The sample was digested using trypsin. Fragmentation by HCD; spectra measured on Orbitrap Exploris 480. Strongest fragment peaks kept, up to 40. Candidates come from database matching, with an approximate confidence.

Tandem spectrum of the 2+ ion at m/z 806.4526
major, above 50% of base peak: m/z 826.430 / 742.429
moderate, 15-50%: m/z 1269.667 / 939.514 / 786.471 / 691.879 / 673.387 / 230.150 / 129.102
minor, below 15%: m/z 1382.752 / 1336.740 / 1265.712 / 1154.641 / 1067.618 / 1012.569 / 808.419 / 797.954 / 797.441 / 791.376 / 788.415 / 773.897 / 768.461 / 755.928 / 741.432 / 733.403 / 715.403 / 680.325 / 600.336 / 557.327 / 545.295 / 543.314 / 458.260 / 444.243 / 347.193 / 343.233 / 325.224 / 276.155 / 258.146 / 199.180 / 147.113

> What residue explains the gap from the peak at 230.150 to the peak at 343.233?
Here the gap is 113.083, a match for leucine or isoleucine (L/I) with its residue mass of 113.084.

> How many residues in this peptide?
15 residues long.

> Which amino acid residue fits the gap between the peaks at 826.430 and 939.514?
The observed gap, 113.084, agrees with the residue mass of leucine or isoleucine (L/I), 113.084.

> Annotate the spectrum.
mz,ion
826.430,y8
786.471,b7
129.102,y1-H2O
939.514,y9
230.150,b2
1269.667,y12
691.879,y13^2
673.387,b6
1154.641,y11
768.461,b7-H2O
1382.752,y13
600.336,y6
797.441,precursor-H2O^2
458.260,b4
343.233,b3
347.193,y3
1067.618,y10
147.113,y1
733.403,b14^2
1012.569,b9
276.155,y2
545.295,b5
1265.712,b12
755.928,y14^2
258.146,y2-H2O
808.419,y8-H2O
444.243,KIDS internal
325.224,b3-H2O
543.314,y5
1336.740,b13

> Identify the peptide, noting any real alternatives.
TKIDSKIPEGPVAEK (almost certain, 99%)

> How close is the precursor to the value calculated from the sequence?
Computed m/z 806.4512, giving +1.7 ppm error.